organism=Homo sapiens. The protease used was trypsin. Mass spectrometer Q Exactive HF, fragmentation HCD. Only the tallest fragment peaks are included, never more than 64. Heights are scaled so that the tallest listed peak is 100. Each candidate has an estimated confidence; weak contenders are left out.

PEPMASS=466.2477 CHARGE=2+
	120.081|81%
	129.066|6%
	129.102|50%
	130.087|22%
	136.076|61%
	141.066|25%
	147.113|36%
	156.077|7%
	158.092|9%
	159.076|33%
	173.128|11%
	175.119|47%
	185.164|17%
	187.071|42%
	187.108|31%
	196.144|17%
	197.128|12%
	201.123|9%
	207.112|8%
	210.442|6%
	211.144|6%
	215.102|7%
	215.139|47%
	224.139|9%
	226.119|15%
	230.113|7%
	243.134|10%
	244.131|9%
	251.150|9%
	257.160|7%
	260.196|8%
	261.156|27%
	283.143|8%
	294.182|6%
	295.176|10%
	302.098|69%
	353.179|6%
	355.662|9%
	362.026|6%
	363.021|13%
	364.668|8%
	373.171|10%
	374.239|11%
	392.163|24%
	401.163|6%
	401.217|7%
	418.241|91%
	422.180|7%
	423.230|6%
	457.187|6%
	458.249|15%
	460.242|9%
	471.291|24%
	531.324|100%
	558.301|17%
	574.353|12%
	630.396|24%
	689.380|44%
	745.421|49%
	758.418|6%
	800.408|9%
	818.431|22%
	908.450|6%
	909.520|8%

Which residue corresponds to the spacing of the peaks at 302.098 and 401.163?
Between the peaks lies a gap of 99.065, matching valine (V), for which the residue mass is 99.068.

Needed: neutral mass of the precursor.
Computed: 930.481 Da. Method: (m/z − 1.00728) × 2.

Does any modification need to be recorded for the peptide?
Modifications to report: none.

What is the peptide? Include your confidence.
1. GEDVLGSVR: 0.99

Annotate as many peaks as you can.
531.32 y5 | 418.24 y4 | 302.10 b3 | 745.42 y7 | 175.12 y1 | 187.07 b2 | 159.08 a2 | 630.40 y6 | 226.12 internal GSV-H2O | 373.17 a4 | 244.13 internal GSV | 158.09 y1-NH3 | 401.22 y4-NH3 | 257.16 y2-NH3 | 401.16 b4

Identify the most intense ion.
The signal at m/z 531.324 corresponds to y5, namely the last 5 residues (LGSVR), charge 1+.

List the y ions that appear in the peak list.
y1, y4, y5, y6 and y7.

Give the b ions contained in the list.
b2, b3 and b4.